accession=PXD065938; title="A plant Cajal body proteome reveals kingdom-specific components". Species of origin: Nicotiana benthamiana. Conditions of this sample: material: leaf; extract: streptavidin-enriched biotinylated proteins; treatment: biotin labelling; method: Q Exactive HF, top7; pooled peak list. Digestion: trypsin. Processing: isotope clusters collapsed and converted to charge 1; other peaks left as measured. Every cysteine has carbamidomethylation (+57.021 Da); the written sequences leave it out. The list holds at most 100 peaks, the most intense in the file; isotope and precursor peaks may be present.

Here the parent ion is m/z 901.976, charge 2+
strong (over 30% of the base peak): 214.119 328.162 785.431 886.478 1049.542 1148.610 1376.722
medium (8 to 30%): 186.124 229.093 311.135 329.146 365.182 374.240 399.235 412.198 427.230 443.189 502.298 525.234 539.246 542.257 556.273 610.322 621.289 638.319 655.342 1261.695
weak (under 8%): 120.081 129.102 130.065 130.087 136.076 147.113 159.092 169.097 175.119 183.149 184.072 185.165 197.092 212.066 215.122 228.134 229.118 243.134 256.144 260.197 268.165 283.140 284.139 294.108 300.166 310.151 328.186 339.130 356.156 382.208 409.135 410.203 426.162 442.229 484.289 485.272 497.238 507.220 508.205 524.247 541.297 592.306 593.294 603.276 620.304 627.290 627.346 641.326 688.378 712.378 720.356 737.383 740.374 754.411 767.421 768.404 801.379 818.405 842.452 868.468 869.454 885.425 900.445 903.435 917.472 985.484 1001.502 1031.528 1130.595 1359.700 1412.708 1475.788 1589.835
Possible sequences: none found